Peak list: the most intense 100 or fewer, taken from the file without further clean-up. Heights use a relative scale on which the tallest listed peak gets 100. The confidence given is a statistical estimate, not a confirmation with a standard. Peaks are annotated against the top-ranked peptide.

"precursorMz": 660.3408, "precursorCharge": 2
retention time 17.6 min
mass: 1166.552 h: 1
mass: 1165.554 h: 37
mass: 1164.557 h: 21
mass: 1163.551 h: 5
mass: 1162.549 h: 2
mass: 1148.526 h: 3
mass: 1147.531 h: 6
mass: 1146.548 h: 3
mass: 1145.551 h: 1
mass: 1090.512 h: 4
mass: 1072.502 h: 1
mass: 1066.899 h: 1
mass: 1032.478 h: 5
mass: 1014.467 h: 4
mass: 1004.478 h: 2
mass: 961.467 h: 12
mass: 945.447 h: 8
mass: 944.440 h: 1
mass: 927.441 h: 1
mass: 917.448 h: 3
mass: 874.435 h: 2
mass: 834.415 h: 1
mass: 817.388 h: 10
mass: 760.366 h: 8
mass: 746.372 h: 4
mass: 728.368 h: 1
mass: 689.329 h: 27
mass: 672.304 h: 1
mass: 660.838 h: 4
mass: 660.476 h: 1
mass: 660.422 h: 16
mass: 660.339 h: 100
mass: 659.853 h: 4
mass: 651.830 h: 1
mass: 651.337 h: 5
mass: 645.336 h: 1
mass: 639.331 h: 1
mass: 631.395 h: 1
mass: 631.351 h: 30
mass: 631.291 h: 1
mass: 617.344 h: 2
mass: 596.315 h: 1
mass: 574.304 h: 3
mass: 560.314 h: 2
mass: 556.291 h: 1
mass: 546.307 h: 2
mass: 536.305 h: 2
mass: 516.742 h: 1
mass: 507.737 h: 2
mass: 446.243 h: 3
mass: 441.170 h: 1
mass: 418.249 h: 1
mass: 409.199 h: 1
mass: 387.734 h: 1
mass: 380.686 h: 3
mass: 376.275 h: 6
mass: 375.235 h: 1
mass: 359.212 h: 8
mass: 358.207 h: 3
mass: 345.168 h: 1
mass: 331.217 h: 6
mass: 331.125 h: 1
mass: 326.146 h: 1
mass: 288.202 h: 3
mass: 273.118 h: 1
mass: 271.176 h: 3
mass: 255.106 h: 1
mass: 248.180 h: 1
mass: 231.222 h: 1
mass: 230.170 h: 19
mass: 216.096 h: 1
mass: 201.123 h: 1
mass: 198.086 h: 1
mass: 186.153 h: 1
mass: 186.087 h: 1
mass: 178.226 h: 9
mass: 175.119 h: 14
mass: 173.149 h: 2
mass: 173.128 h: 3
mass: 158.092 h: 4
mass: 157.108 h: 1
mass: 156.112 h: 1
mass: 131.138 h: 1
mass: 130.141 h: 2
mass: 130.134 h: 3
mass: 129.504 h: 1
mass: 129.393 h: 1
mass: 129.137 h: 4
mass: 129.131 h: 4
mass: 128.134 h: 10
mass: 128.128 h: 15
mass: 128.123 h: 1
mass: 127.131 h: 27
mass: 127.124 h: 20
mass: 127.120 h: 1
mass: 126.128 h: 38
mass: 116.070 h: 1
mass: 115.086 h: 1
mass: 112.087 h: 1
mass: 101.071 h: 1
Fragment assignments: 101.071 is imm Q, 112.087 is imm R-NH3, 126.128 is reporter ion, 127.120 is reporter ion, 127.124 is reporter ion, 127.131 is reporter ion, 128.123 is reporter ion, 128.128 is reporter ion, 128.134 is reporter ion, 129.131 is reporter ion, 129.137 is reporter ion, 130.134 is reporter ion, 130.141 is reporter ion, 131.138 is reporter ion, 157.108 is y_1-H2O, 158.092 is y_1-NH3, 173.128 is internal SL-CO, 175.119 is y_1, 186.087 is internal GQ, 198.086 is internal SQ-H2O, 201.123 is internal SL, 216.096 is internal SQ, 230.170 is whole tag, 255.106 is internal GQS-H2O, 271.176 is y_2-NH3, 273.118 is internal GQS, 288.202 is y_2, 331.125 is internal SQD, 331.217 is a_1, 358.207 is y_3-NH3, 359.212 is b_1, 375.235 is y_3, 418.249 is a_2, 446.243 is b_2, 546.307 is a_3, 556.291 is b_3-H2O, 560.314 is y_5, 574.304 is b_3, 631.351 is y_6, 651.337 is parent-H2O++, 651.830 is parent-NH3++, 660.339 is parent++, 660.838 is parent++ 13C, 672.304 is b_4-NH3, 689.329 is b_4, 728.368 is y_7-H2O, 746.372 is y_7, 760.366 is b_5, 817.388 is b_6, 874.435 is y_8, 917.448 is a_7, 927.441 is b_7-H2O, 944.440 is y_9-NH3, 945.447 is b_7, 961.467 is y_9, 1004.478 is a_8, 1014.467 is b_8-H2O, 1032.478 is b_8, 1145.551 is b_9
Hits:
  [TMT6plex]-ESQDAGQSLR (near certain, 99%)
Modifications: a TMT 6/10/11-plex tag on the N-terminus | Formula: C50[13C]4H91N16[15N]O21 | Monoisotopic mass: 1318.6680 Da | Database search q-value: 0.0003 | Observed mass: 1318.667 Da | Order taken from the database: none

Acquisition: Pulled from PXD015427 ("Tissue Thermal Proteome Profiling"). The sample was prepared from Rattus norvegicus. Digestion protease: trypsin. Fragment spectra were generated by HCD and measured on Q Exactive.